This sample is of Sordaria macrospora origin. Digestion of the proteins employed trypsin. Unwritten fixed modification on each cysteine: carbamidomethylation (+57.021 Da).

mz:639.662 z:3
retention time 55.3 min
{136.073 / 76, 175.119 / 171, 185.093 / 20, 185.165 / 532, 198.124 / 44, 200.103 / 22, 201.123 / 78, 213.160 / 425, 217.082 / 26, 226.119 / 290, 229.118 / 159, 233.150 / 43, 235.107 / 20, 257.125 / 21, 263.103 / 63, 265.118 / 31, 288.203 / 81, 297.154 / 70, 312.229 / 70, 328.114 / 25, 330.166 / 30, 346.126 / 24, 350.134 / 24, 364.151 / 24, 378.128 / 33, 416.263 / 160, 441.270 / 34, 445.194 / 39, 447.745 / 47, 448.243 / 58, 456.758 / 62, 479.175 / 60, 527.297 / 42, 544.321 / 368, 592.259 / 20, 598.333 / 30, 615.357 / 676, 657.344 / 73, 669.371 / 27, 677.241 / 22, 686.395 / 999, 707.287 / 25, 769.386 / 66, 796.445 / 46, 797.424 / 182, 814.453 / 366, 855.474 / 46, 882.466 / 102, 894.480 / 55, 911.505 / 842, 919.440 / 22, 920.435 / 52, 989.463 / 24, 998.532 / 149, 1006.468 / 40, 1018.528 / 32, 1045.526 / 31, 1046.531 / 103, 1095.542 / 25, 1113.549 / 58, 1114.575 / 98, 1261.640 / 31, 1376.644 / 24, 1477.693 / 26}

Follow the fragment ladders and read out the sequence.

Precursor m/z 639.662 at 3+ works out to 1915.964 Da neutral mass.

Reading from the C-terminal end, the y series starts at water plus a proton (19.018):
y1 175.119: +156.101 = R
y2 288.203: +113.084 = L/I
y3 416.263: +128.060 = Q
y4 544.321: +128.058 = Q
y5 615.357: +71.036 = A
y6 686.395: +71.038 = A
y7 814.453: +128.058 = Q
y8 911.505: +97.052 = P
y9 998.532: +87.027 = S
Subtract the last y ion from the whole peptide (MH+): 918.44 = an unresolved gap

b series, read from the N-terminus, starting from a proton (1.007):
b2 213.160: +212.153 = maybe L/I + V; order not shown
b3 312.229: +99.069 = V
b4 441.270: +129.041 = E
b6 657.344: +216.074 = maybe D + T, or E + S; order not shown
b8 919.440: +262.096 = maybe D + F, or M + M; order not shown
b9 1006.468: +87.028 = S

These singly charged ions give only part of the sequence: <gap 212.153>VE<gap 216.074><gap 262.096>SPQAAQQLR. Any L could be I.

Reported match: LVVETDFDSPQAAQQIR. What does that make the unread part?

212.153 Da is LV, whose residues add up to 212.152.
216.074 Da is TD, whose residues add up to 216.075.
262.096 Da is FD, whose residues add up to 262.095.
Calculated mass 1915.964 Da; observed 1915.964 Da.

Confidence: 99%
Fragment annotation: 175.12 -> y1 +R, 288.20 -> y2 +I, 416.26 -> y3 +Q, 544.32 -> y4 +Q, 615.36 -> y5 +A, 686.40 -> y6 +A, 814.45 -> y7 +Q, 911.51 -> y8 +P, 998.53 -> y9 +S, 213.16 -> b2 +LV, 312.23 -> b3 +V, 441.27 -> b4 +E, 657.34 -> b6 +TD, 919.44 -> b8 +FD, 1006.47 -> b9 +S, 527.30 -> y4-NH3, 598.33 -> y5-NH3, 669.37 -> y6-NH3, 797.42 -> y7-NH3, 894.48 -> y8-NH3, 447.75 -> y8-NH3++, 185.17 -> a2, 185.09 -> int SP, 198.12 -> int PQ-CO, 200.10 -> int QA, 201.12 -> int VE-CO, 217.08 -> int TD, 226.12 -> int PQ, 229.12 -> int VE, 235.11 -> int DF-CO, 257.13 -> int QQ, 263.10 -> int DF, 297.15 -> int PQA, 328.11 -> int ETD-H2O, 330.17 -> int VET, 346.13 -> int ETD, 350.13 -> int FDS, 364.15 -> int TDF, 378.13 -> int DFD, 445.19 -> int VETD, 479.18 -> int TDFD